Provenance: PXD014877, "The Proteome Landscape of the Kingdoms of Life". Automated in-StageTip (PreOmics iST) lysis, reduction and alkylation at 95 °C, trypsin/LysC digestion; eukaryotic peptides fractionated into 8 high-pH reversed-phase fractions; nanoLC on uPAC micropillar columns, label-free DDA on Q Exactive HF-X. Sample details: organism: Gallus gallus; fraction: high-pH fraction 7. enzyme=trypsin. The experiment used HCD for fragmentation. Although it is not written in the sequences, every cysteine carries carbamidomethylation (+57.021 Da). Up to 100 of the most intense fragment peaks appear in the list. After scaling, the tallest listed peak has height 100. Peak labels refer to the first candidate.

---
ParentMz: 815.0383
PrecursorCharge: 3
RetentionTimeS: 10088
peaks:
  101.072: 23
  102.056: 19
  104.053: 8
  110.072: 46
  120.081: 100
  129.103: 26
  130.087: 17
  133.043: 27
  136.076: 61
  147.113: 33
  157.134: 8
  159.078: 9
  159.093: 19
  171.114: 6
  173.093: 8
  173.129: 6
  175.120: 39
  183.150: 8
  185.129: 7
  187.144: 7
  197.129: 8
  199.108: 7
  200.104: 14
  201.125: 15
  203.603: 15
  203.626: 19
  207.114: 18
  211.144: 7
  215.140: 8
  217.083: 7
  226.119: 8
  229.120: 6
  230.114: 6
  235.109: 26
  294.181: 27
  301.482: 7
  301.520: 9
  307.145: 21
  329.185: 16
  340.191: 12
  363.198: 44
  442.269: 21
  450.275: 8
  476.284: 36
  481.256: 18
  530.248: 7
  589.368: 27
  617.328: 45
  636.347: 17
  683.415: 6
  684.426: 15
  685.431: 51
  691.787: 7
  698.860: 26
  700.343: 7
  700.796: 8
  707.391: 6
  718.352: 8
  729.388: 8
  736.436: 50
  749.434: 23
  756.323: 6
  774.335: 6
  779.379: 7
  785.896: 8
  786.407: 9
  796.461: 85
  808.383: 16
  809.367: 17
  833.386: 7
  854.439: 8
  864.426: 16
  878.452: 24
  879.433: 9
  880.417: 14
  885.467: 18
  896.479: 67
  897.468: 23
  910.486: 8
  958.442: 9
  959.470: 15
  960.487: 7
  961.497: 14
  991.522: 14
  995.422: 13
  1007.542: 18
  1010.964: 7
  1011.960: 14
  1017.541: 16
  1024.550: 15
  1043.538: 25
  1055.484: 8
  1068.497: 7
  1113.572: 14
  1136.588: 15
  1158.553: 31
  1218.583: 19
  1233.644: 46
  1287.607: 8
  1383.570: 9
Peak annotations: y1 at 175.120 | y3 at 363.198 | y4 at 476.284 | y5 at 589.368 | y6 at 736.436 | y7 at 896.479 | y8 at 1043.538 | y9 at 1158.553 | y10 at 1287.607 | y14(2+) at 809.367 | b2 at 200.104 | b13(2+) at 700.796 | b14(2+) at 774.335 | y7-H2O at 878.452 | y7-NH3 at 879.433 | b7-H2O at 808.383 | b9-NH3 at 995.422 | b13-H2O(2+) at 691.787 | a1 at 101.072 | imm E at 102.056 | imm H at 110.072 | imm F at 120.081 | imm C(cam) at 133.043
Shortlist:
1. QALDHFNADGSEDFCFLLSTR: 99%
Elemental formula: C106H155N29O36S
Monoisotopic mass: 2442.0910 Da
Precursor error: +0.8 ppm
Explained intensity: 36%
Cleavages seen: 11 of 20
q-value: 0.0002
Observed mass: 2442.093 Da
Order not shown by the fragments: Q1-A2, L3-N7, A8-S11, S19-T20